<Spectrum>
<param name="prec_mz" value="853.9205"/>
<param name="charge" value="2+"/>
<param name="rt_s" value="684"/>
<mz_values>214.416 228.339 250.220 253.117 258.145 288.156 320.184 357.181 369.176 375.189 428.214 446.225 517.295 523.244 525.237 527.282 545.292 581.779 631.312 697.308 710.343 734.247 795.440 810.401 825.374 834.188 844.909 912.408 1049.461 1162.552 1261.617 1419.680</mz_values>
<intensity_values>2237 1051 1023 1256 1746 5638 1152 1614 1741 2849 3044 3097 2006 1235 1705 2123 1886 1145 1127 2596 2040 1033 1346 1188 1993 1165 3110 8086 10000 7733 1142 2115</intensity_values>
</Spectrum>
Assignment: SK[+72.0211]SAVLHSQSSSSSSR
ID confidence: 75%
Lower-ranked matches: anything else - 25%
Neutral mass: 1705.826 Da
What each peak is:
int. SAV: 258.145
b2: 288.156
b3-H2O: 357.181
b3: 375.189
b4-H2O: 428.214
b4: 446.225
y5: 523.244
y10^2: 525.237
b5-H2O: 527.282
b5: 545.292
y11^2: 581.779
y12^2: 631.312
y7: 697.308
y14^2: 710.343
b7: 795.440
y15^2: 810.401
y8: 825.374
precursor-H2O^2: 844.909
y9: 912.408
y10: 1049.461
y11: 1162.552
y12: 1261.617
y14: 1419.680

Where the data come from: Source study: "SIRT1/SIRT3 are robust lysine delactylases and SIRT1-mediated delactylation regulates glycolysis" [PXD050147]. The sample was sourced from Homo sapiens. Sample details: strain: HepG2; material: cells; health: hepatoblastoma; genotype: SIRT1 knockout; extract: lysine lactylation peptide enrichment (pan anti-Kla). The peptides result from digestion with trypsin. The instrument in this experiment was Q Exactive HF; ions were fragmented by HCD.